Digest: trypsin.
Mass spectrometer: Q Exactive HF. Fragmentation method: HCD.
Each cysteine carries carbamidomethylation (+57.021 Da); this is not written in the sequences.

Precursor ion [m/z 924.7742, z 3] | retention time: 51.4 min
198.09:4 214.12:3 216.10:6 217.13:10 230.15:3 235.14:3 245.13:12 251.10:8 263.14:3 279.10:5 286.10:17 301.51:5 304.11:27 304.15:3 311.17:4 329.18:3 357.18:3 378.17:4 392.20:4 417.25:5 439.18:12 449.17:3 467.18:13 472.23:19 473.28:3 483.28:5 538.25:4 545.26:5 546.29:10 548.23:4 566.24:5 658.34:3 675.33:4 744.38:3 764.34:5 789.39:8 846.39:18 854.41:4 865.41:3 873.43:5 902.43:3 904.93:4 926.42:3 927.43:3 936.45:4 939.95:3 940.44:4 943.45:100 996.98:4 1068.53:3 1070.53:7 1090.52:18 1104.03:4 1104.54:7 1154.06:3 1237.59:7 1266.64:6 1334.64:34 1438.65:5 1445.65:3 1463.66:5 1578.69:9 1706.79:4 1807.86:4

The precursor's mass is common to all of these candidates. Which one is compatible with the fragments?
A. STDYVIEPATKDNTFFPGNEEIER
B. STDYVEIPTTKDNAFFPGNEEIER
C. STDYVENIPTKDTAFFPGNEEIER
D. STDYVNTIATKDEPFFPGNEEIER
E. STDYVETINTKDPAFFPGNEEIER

Answer: D
The counts of b and y ions that match are 13 for A, 13 for B, 13 for C, 20 for D and 13 for E.

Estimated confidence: confident, 99%
Identified fragments: 943.45: y8; 1334.64: y11; 304.11: b3; 472.23: y8++; 1090.52: y9; 846.39: y7; 286.10: b3-H2O; 467.18: b4; 439.18: a4; 245.13: PF internal; 546.29: y4; 217.13: PF-CO internal; 1578.69: y13; 251.10: DY-CO internal; 789.39: y6; 1237.59: y10; 1104.54: y19++ M+1; 216.10: NT internal; 417.25: y3; 1438.65: b13; 1463.66: y12; 279.10: DY internal; 566.24: b5; 1104.03: y19++; 940.44: y16++ M+1; 1807.86: y15; 538.25: a5; 378.17: DYV internal; 1706.79: y14; 311.17: NTI-H2O internal; 198.09: NT-H2O internal; 548.23: b5-H2O; 675.33: y5; 392.20: PFF internal; 230.15: TK internal; 449.17: b4-H2O; 235.14: YV-CO internal; 329.18: NTI internal; 1445.65: y12-H2O; 927.43: y8-NH3 M+1; 263.14: YV internal; 926.42: y8-NH3; 939.95: y16++; 214.12: VN internal